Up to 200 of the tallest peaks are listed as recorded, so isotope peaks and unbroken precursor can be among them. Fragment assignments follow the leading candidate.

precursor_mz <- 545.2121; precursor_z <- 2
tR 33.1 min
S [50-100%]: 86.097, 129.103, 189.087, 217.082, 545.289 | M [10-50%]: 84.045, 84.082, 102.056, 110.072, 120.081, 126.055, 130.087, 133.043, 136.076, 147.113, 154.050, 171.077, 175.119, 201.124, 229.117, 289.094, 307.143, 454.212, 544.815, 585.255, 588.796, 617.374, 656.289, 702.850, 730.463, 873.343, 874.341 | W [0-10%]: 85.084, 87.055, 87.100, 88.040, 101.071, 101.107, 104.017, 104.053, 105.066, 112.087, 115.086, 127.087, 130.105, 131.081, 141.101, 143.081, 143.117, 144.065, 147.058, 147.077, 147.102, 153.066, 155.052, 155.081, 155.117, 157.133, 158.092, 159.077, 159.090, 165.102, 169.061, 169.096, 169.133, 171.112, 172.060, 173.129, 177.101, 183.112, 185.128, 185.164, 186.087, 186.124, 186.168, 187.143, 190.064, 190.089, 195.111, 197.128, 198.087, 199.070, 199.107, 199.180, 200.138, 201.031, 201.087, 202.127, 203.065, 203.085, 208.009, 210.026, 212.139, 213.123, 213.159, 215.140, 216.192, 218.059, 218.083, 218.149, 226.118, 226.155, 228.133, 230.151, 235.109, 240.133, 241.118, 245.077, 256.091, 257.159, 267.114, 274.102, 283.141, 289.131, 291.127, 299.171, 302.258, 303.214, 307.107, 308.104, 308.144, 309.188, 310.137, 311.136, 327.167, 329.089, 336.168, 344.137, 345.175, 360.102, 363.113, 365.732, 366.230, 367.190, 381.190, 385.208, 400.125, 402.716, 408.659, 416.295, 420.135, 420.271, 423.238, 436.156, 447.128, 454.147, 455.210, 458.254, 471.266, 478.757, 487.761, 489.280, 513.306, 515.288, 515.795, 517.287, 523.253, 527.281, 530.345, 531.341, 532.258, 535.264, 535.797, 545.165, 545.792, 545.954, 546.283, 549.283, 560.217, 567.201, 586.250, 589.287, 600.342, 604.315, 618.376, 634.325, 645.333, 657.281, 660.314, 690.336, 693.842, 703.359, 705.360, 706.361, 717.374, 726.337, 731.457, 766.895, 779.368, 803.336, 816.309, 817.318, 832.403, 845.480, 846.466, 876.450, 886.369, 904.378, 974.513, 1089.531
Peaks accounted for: [(147.113, "y1"), (307.143, "y2"), (454.212, "y3"), (585.255, "y4"), (656.289, "y5"), (408.659, "y6++"), (873.343, "y7"), (217.082, "b2"), (274.102, "b3"), (129.103, "y1-H2O"), (130.087, "y1-NH3"), (289.131, "y2-H2O"), (199.070, "b2-H2O"), (256.091, "b3-H2O"), (189.087, "a2"), (363.113, "internal-C[+57.0215]AM"), (420.135, "internal-GC[+57.0215]AM"), (84.045, "imm. E-H2O"), (84.082, "imm. K-NH3"), (101.107, "imm. K"), (102.056, "imm. E"), (104.053, "imm. M"), (120.081, "imm. F"), (133.043, "imm. C(cam)"), (85.084, "imm. K-NH3 13C"), (130.105, "y1-H2O 13C"), (190.089, "a2 13C"), (218.083, "b2 13C"), (308.144, "y2 13C"), (874.341, "y7 13C")]
First choice: SEGC[+57.0215]AMFC[+57.0215]K, probability 0.99
Elemental formula: C43H68N12O15S3; Cleavages seen: 7 of 8; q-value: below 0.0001; Protein's organism: Ectocarpus siliculosus; Residues the ladder does not order: S1-E2
Looks chimeric with: TKDLSDEDISNLRK [z=3] - b2 230.151, y2 303.214, b3 345.175, y3 416.295, y4 530.345, y5 617.374, y6 730.463, y7 845.480

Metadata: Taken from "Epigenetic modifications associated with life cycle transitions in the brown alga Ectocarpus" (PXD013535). The sample was prepared from Ectocarpus siliculosus. Conditions of this sample: strain: Ec32; material: histones from isolated nuclei; extract: acid-extracted histones, SDS-PAGE gel band, protease digest. Proteolysis: trypsin. Instrument: Q Exactive HF-X; fragmentation: HCD.